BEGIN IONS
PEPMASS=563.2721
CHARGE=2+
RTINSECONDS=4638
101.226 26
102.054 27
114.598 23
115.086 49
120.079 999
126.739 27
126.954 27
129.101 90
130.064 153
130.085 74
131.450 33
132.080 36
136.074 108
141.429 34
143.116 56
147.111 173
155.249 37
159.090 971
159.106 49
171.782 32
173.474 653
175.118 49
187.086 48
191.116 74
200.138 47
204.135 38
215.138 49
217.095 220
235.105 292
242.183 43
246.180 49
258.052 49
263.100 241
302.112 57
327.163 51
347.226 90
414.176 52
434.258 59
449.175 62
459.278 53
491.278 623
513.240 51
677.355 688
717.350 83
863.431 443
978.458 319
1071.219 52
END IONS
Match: FDWWGSTVK (prob. 0.99)
Modified residues: none; Chemical formula: C55H72N12O14; Matched intensity: 69%; Order taken from the database: none
Labelled peaks:
* 120.079 = immonium F
* 159.090 = immonium W
* 677.355 = y6+
* 491.278 = y5+
* 863.431 = y7+
* 978.458 = y8+
* 235.105 = a2+
* 263.100 = b2+
* 147.111 = y1+
* 347.226 = y3+
* 129.101 = y1-H2O+
* 130.085 = y1-NH3+
* 449.175 = b3+
* 434.258 = y4+
* 302.112 = DW internal
* 246.180 = y2+

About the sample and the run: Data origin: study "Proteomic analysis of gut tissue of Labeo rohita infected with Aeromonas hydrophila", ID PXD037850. The sample derives from Labeo rohita. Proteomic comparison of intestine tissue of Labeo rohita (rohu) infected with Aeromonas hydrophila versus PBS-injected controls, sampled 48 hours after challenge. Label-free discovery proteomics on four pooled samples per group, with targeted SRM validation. Recorded for this sample: material: intestine tissue; treatment: vehicle (PBS injection); time: 48 hours post infection. Proteins were cut into peptides with trypsin. The fragmentation method was HCD, and the measurements were made on Orbitrap Fusion.